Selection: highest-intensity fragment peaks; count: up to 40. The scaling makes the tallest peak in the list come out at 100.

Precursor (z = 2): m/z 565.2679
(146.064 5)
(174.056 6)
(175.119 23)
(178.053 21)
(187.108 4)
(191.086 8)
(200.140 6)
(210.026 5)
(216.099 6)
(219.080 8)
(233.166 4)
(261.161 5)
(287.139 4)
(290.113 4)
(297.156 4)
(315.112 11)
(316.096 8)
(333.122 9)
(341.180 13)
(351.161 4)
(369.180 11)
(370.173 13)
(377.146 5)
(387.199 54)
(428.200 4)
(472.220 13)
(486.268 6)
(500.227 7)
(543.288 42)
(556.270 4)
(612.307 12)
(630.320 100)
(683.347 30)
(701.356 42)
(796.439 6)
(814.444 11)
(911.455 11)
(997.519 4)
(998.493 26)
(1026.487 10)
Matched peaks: 175.119 y1, 387.199 y3, 486.268 y4, 543.288 y5, 630.320 y6, 701.356 y7, 814.444 y8, 911.455 y9, 998.493 y10, 219.080 b2, 316.096 b3, 370.173 y3-NH3, 612.307 y6-H2O, 683.347 y7-H2O, 796.439 y8-H2O, 191.086 a2, 556.270 precursor-H2O^2+, 216.099 int(ASG), 341.180 int(SGVP), 369.180 int(SN[-17.0265]LA)
Leading candidate: MSN[-17.0265]LASGVPDR
Estimated confidence: 70%
Runners-up: none close
Precursor neutral mass: 1128.521 Da

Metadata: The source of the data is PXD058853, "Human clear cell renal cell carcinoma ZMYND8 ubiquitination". In terms of species, the sample is from Homo sapiens. Conditions of this sample: strain: HEK293T; material: cell lysate immunoprecipitate; genotype: overexpression of tagged ZMYND8, ubiquitin and SPOP. Proteins were subjected to digestion with trypsin. Acquired on LTQ Orbitrap Elite. Charge deconvolution was applied to those fragments whose charge was readable.